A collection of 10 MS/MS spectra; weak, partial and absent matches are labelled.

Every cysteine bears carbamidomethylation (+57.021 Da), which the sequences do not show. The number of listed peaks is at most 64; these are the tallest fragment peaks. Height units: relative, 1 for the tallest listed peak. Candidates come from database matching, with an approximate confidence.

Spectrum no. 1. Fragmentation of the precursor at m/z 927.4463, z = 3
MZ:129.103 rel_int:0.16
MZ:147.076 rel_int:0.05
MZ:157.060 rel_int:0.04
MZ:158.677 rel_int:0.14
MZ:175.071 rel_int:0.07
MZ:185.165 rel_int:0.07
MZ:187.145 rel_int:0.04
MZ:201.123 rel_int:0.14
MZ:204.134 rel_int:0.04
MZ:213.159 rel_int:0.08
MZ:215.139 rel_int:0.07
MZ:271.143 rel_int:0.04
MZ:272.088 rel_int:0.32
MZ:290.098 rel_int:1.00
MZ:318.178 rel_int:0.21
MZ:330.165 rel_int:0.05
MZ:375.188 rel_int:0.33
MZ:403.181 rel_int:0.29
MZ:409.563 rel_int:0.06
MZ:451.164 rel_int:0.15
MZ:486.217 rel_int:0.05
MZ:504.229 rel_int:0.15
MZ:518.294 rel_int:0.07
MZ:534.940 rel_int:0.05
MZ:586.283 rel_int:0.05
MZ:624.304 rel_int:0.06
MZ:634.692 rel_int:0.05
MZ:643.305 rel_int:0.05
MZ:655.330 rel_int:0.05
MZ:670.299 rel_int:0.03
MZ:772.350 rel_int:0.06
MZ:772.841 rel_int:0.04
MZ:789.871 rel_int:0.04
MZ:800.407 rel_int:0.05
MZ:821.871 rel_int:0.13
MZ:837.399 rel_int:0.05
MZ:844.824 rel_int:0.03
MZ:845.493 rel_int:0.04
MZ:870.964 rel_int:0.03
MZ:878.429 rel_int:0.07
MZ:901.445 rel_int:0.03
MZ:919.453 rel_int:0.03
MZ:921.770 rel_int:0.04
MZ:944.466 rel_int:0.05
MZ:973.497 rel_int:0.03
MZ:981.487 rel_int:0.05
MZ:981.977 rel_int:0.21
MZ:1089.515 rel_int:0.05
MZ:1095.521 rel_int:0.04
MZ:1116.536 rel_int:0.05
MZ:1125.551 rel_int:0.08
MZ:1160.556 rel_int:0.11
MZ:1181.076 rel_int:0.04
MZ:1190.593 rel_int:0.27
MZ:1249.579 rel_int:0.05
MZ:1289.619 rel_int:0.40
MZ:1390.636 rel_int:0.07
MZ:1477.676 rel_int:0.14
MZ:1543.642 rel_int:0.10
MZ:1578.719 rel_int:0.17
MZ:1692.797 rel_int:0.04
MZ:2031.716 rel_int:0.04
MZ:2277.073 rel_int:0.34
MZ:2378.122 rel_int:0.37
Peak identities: nothing assigned
Peptide matches: not identified
Observed mass: 2779.317 Da

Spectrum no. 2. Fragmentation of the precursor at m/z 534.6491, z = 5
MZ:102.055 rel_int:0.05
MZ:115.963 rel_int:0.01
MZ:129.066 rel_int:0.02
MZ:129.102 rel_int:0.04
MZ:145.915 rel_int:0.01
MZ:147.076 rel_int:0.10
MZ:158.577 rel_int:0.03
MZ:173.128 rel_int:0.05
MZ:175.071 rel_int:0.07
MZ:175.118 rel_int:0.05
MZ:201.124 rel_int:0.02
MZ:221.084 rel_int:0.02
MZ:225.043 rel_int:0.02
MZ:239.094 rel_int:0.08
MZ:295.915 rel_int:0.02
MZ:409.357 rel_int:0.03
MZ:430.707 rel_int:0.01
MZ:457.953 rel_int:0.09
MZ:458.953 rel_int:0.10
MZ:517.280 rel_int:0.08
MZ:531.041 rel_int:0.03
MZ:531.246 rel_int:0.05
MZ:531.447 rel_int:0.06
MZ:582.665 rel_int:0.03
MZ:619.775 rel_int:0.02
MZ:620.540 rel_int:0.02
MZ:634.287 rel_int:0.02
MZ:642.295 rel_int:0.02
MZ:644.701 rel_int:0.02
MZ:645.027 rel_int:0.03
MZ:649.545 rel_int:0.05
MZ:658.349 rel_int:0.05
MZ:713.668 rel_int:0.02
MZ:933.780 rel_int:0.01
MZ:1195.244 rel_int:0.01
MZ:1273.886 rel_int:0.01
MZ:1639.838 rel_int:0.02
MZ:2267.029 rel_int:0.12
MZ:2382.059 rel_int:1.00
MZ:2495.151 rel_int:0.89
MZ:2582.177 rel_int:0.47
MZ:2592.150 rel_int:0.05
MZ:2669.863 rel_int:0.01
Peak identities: nothing assigned
Peptide matches: unassigned
Observed mass: 2668.209 Da

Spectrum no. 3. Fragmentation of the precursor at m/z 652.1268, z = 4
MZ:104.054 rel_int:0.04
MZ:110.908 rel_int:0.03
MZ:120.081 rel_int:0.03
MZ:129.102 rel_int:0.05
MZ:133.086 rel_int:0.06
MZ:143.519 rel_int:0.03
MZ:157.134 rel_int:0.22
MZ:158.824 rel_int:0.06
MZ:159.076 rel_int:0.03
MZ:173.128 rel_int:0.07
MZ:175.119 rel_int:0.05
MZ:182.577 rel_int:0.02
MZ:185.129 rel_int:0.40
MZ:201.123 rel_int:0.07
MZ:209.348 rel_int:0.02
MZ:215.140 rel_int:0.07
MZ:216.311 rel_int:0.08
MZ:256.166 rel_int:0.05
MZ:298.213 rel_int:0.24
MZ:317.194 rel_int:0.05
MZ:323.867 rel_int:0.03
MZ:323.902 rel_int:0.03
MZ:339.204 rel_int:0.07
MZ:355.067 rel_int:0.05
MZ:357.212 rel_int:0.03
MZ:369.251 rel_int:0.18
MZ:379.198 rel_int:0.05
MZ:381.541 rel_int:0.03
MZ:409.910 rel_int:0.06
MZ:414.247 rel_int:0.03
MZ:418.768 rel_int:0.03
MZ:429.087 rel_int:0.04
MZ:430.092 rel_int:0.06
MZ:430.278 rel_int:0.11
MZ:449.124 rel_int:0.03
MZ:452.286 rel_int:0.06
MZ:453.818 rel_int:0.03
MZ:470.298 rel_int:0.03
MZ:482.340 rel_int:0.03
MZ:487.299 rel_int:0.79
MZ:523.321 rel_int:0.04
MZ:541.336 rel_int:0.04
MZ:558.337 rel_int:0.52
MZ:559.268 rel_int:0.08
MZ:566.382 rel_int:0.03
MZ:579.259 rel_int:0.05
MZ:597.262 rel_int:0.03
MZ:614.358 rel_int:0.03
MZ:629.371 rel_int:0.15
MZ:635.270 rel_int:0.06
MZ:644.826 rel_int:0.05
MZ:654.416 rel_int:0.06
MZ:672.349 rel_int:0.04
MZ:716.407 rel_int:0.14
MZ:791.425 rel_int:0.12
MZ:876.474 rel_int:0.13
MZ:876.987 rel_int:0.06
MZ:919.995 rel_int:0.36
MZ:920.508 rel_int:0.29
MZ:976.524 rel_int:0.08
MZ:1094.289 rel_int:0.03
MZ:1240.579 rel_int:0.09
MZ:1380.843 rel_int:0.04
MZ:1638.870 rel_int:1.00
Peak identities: nothing assigned
Peptide matches: not identified
Observed mass: 2604.478 Da

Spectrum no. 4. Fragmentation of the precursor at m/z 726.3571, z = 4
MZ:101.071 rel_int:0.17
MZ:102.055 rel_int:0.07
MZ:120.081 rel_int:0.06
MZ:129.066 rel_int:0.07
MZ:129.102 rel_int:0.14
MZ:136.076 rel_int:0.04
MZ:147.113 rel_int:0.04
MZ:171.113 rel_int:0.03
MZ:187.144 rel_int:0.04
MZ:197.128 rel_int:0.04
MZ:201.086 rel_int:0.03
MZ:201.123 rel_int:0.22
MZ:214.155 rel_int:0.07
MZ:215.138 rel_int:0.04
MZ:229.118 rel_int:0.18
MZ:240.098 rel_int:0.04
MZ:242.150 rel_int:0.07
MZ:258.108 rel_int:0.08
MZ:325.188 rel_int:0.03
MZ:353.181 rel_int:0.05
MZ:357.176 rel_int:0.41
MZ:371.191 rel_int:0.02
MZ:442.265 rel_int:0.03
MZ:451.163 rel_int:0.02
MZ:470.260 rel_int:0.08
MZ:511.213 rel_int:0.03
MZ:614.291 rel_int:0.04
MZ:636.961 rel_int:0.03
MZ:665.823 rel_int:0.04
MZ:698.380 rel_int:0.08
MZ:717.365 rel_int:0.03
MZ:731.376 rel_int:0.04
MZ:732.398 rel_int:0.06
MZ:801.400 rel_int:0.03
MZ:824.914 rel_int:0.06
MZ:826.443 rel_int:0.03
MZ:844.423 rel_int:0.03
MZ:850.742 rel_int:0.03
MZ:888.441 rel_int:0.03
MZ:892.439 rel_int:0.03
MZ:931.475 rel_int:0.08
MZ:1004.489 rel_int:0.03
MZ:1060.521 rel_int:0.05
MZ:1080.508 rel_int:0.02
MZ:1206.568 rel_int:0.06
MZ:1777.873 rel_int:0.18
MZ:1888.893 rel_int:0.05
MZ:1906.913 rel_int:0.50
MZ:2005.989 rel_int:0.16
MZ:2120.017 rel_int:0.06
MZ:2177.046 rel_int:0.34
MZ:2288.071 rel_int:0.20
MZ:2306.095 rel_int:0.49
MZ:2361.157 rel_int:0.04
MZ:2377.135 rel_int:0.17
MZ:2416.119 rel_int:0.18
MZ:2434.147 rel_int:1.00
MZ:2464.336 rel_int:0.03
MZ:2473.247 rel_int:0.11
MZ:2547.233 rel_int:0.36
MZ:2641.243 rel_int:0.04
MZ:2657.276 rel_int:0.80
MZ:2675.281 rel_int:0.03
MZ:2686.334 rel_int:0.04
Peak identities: nothing assigned
Peptide matches: no confident match
Observed mass: 2901.399 Da

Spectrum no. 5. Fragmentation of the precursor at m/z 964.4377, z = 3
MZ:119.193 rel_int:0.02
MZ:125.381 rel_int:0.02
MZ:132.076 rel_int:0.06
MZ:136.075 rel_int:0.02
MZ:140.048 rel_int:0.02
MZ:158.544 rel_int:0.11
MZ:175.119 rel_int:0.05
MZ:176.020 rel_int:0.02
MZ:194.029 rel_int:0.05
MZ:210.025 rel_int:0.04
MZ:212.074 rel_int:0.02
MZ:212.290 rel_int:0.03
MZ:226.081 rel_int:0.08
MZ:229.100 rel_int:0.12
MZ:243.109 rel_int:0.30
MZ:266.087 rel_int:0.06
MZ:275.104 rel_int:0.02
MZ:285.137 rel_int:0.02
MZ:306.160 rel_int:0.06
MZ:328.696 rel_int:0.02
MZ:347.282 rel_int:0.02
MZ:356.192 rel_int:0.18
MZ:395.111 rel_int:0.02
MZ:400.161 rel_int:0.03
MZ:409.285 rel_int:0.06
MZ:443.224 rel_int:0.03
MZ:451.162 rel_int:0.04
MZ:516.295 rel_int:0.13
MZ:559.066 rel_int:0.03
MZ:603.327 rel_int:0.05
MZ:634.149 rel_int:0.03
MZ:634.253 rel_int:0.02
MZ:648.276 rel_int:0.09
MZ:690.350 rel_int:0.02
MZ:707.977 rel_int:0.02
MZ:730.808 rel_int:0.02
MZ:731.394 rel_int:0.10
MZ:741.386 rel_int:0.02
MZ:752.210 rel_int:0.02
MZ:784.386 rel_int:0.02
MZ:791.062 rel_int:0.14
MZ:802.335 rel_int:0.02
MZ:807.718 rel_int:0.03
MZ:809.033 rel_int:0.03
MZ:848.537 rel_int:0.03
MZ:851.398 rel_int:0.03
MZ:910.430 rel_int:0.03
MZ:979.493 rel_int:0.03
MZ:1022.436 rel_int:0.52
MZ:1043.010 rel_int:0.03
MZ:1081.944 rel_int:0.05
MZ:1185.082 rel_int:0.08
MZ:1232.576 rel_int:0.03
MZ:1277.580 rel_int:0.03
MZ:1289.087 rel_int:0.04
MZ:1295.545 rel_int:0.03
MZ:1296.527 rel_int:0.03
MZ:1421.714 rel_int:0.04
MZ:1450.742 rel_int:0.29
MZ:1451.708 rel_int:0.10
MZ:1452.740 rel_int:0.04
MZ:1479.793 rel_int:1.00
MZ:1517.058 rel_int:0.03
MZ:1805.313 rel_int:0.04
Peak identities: nothing assigned
Peptide matches: unassigned
Observed mass: 2890.291 Da

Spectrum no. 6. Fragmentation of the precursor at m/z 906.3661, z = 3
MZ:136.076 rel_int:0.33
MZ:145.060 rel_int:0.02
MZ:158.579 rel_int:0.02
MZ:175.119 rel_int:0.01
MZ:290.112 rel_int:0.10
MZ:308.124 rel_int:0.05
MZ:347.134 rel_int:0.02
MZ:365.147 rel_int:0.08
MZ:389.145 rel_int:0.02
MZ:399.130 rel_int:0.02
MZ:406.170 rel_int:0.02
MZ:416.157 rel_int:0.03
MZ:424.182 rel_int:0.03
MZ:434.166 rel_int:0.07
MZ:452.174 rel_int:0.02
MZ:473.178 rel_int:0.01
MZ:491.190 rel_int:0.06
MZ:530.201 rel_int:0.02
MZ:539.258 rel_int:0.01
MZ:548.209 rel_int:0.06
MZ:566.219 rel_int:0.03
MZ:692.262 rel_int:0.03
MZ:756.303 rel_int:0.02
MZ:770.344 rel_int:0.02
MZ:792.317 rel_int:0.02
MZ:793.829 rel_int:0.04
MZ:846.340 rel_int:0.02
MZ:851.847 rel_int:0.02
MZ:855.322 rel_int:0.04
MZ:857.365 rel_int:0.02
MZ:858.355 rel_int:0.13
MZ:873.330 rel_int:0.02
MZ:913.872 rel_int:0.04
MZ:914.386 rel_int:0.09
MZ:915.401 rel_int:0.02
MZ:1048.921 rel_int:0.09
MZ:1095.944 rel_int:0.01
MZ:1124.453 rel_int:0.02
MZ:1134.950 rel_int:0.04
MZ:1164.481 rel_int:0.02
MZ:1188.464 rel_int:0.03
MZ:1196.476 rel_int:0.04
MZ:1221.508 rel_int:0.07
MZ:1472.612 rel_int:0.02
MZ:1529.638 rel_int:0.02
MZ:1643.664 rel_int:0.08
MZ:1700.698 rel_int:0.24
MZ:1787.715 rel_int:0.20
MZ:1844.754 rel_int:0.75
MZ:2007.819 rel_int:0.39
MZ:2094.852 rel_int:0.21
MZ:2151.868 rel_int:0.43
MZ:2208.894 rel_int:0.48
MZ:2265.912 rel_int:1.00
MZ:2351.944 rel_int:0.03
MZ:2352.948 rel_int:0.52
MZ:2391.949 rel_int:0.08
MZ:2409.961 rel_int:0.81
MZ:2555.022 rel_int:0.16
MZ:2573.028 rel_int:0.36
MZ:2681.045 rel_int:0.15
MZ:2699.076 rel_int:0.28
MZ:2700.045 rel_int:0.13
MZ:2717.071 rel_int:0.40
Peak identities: nothing assigned
Peptide matches: unassigned
Observed mass: 2716.076 Da

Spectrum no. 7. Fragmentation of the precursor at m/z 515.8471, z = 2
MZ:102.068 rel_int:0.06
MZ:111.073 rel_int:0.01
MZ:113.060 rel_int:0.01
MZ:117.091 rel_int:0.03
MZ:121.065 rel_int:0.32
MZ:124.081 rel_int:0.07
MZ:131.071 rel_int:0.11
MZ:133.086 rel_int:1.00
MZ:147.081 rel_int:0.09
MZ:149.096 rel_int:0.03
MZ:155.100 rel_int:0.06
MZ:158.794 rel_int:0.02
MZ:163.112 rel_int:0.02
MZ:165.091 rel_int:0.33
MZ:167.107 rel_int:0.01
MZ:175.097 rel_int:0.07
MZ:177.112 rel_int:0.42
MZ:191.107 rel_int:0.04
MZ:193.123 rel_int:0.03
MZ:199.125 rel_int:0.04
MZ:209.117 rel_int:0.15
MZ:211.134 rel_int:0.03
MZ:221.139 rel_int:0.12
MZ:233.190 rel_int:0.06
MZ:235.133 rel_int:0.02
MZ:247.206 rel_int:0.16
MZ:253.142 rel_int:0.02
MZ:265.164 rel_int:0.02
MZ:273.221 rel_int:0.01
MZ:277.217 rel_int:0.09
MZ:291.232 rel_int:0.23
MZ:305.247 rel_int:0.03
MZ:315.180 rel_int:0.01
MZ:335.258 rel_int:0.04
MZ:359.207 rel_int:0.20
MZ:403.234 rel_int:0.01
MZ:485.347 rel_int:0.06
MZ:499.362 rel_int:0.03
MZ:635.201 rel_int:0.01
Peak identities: nothing assigned
Peptide matches: no reliable match
Observed mass: 1029.680 Da

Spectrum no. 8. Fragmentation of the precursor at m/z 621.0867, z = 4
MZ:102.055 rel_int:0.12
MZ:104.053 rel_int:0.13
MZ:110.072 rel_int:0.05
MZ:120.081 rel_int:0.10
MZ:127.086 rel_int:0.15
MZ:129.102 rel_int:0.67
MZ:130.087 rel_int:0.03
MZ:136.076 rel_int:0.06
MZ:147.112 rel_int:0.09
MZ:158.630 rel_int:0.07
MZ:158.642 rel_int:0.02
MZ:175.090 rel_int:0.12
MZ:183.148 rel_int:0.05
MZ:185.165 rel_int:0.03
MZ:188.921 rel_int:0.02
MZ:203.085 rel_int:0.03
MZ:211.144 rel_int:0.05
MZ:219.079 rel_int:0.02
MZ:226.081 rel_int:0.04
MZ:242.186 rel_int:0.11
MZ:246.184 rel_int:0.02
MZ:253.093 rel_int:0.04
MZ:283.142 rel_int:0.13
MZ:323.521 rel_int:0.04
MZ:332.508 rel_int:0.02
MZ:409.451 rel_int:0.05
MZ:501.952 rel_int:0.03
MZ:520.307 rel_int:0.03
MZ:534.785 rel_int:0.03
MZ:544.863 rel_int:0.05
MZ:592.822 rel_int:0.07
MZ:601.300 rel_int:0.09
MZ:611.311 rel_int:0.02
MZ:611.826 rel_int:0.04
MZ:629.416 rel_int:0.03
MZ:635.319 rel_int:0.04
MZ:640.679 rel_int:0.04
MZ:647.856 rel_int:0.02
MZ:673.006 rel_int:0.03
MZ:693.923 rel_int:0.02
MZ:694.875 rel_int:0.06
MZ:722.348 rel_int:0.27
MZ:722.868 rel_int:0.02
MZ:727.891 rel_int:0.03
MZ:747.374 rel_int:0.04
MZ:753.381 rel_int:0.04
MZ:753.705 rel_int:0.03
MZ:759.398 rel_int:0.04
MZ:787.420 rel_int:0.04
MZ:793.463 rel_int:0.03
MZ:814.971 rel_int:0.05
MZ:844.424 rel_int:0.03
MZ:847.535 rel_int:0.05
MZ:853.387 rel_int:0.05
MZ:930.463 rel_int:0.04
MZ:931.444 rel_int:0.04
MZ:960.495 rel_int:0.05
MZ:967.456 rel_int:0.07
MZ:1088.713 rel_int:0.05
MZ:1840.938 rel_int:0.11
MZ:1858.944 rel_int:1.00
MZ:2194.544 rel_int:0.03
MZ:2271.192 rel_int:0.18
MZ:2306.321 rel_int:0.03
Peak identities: y(1)-H2O = 129.102 | y(6) = 722.348 | imm M = 104.053 | imm E = 102.055 | b(2) = 242.186 | y(1) = 147.112 | b(15)++ = 814.971 | b(10)++ = 544.863 | y(7) = 853.387 | b(10) = 1088.713 | y(20)+++ = 747.374 | y(5) = 635.319 | y(1)-NH3 = 130.087
Peptide matches:
1) IKPLKLPQGLPAEENMSNTCLK: fairly confident
Bond coverage: 6 of 21
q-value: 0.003
Protein's organism: Homo sapiens
Observed mass: 2480.318 Da

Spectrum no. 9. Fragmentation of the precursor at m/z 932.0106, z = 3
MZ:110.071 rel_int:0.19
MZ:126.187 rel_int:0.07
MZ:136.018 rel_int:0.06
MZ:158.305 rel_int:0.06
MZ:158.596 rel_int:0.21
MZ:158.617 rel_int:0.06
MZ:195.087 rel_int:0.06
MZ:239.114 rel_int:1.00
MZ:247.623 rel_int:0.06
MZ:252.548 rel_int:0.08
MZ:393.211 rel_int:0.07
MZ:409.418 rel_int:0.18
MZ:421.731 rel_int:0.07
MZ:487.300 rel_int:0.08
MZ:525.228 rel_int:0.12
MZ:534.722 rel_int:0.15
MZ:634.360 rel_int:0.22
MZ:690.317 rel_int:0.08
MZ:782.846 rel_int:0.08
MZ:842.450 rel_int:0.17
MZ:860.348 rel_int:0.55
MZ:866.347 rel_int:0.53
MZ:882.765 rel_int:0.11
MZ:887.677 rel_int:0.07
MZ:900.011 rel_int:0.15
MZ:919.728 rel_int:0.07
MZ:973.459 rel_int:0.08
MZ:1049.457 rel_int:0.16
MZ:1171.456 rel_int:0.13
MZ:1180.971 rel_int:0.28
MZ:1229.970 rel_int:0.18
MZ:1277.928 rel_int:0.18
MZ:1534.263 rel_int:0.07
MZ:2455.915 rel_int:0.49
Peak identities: nothing assigned
Peptide matches: unidentified
Observed mass: 2793.010 Da

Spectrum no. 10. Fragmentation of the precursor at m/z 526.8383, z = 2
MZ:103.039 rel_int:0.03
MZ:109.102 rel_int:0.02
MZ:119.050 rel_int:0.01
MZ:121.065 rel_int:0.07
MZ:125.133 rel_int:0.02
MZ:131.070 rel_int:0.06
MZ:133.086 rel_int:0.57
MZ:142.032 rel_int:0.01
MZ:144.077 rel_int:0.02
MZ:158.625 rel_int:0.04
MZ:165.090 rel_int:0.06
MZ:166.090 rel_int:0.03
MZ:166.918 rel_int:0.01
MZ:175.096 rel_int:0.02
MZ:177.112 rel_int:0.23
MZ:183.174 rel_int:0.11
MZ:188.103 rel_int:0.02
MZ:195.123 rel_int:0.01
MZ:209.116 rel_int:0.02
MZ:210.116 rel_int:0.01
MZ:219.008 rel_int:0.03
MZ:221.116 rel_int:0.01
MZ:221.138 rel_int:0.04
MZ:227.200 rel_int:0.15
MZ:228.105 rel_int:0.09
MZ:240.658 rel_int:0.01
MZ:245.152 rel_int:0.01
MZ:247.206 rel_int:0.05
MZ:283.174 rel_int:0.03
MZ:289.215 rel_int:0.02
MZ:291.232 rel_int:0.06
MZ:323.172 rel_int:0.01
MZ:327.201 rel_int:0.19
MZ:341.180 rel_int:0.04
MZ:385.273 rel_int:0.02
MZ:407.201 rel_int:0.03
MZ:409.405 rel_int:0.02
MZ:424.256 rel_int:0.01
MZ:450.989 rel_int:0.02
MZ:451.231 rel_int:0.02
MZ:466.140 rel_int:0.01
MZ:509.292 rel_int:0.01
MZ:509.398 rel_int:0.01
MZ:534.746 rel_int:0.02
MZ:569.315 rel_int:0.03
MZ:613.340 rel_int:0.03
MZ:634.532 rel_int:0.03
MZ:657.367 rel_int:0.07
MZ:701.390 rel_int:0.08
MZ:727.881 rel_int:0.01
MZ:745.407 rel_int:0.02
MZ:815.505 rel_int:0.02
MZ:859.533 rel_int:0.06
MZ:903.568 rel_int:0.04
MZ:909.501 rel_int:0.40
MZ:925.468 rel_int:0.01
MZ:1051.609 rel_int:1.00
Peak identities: nothing assigned
Peptide matches: no reliable match
Observed mass: 1051.662 Da

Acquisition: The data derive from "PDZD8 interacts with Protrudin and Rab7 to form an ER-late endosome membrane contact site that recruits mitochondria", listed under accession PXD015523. The specimen is from Homo sapiens. The study identifies interaction partners of the ER protein PDZD8 and of Protrudin (ZFYVE27) to characterise an ER–late endosome membrane contact site. Endogenous proteins were immunoprecipitated from crosslinked HCT116 cells with anti-PDZD8 or anti-Protrudin antibodies, or without antibody as control, in three biological replicates each, and analysed by label-free mass spectrometry. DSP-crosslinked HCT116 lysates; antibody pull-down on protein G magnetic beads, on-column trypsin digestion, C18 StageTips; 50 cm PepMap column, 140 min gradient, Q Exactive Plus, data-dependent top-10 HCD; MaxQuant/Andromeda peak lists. The protease here was trypsin. Spectra were acquired on Q Exactive Plus. Multiply charged fragments may be listed at their singly charged m/z, since the data were charge-deconvoluted.